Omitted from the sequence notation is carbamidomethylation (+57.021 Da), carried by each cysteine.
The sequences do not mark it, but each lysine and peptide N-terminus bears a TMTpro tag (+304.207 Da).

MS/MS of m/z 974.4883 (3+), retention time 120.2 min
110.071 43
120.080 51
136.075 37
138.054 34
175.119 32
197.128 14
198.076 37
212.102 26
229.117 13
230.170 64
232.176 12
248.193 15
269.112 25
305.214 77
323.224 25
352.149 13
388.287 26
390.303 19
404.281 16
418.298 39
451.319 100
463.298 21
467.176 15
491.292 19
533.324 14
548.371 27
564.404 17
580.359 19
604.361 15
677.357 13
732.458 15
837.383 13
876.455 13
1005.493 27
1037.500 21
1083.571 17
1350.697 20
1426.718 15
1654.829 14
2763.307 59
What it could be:
1. WGEAGAEYVVESTGVFTTMEK + a sodium ion in place of a proton (+21.982 Da) (site open) | uncertain
Precursor neutral mass: 2920.443 Da
Peak identities: 120.080: immonium F, 136.075: immonium Y, 305.214: whole tag, 451.319: y1, 463.298: a1, 491.292: b1, 580.359: y2, 677.357: b3, 876.455: b6, 1005.493: b7, 1654.829: y12

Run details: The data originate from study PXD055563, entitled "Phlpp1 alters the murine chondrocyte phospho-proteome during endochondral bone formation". Sample source (organism): Mus musculus. Sample details: material: chondrocytes; extract: total protein (unenriched); fraction: 03. Digestion enzyme: trypsin. The mass spectrometer used for acquisition was Orbitrap Fusion Lumos.